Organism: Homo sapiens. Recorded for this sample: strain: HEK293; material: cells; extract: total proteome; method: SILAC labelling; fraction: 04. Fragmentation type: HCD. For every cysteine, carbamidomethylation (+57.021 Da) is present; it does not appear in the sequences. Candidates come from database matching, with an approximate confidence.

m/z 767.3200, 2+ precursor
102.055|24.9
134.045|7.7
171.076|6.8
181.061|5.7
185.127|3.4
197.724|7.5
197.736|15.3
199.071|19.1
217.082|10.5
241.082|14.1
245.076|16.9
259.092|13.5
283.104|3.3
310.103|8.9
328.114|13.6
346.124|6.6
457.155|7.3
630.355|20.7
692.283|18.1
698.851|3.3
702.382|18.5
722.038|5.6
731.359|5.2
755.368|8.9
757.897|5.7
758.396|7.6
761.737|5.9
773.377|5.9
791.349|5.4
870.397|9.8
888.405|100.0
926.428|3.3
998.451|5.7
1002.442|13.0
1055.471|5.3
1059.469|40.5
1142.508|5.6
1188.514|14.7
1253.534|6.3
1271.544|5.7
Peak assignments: 134.045 = y(1) +D, 692.283 = y(6), 791.349 = y(7) +V, 888.405 = y(8) +P, 1002.442 = y(9) +N, 1059.469 = y(10) +G, 1188.514 = y(11) +E, 217.082 = b(2) +ES, 346.124 = b(3) +E, 998.451 = b(9), 1055.471 = b(10) +G, 1142.508 = b(11) +S, 1271.544 = b(12) +E, 245.076 = y(2)-H2O, 870.397 = y(8)-H2O, 199.071 = b(2)-H2O, 328.114 = b(3)-H2O, 457.155 = b(4)-H2O, 1253.534 = b(12)-H2O, 102.055 = a(1), 241.082 = EE-H2O internal, 259.092 = EE internal
Proposed peptides:
1. ESEEGNPVRGSEED, confident, 99%
PTMs: none; Formula: C59H92N18O30; Calculated monoisotopic mass: 1532.6227 Da; Stretches of unproven order: E1-S2